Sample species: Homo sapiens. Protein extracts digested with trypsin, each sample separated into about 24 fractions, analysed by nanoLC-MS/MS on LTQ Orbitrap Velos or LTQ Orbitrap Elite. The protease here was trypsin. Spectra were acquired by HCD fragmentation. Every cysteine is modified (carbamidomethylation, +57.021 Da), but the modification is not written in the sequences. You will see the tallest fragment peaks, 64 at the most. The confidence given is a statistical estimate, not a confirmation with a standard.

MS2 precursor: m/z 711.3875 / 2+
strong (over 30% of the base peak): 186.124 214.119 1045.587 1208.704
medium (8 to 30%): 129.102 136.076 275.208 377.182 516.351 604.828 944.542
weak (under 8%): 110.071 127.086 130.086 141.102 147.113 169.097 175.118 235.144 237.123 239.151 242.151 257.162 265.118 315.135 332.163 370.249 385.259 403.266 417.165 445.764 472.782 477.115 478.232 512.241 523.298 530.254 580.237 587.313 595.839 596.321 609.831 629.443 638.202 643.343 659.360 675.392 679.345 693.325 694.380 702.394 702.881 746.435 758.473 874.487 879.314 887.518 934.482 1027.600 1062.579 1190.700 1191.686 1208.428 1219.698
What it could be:
1. NVYTGEEILQKK | 0.99
Modifications: none | Elemental formula: C63H104N16O21 | Precursor error: +3.0 ppm | Backbone bonds with an ion: 10 of 11 | Source protein: Vascular endothelial growth factor receptor 1 (FLT1, P17948) | Protein's organism: Homo sapiens | Measured neutral mass: 1420.760 Da
Peak assignments:
| m/z | ion |
|---|---|
| 147.113 | y1 |
| 275.208 | y2 |
| 403.266 | y3 |
| 516.351 | y4 |
| 629.443 | y5 |
| 758.473 | y6 |
| 887.518 | y7 |
| 944.542 | y8 |
| 1045.587 | y9 |
| 523.298 | y9++ |
| 604.828 | y10++ |
| 214.119 | b2 |
| 377.182 | b3 |
| 478.232 | b4 |
| 129.102 | y1-H2O |
| 130.086 | y1-NH3 |
| 385.259 | y3-H2O |
| 596.321 | y10-NH3++ |
| 186.124 | a2 |
| 702.881 | precursor-NH3++ |
| 237.123 | internal YT-CO |
| 242.151 | internal LQ |
| 257.162 | internal QK |
| 265.118 | internal YT |
| 136.076 | imm. Y |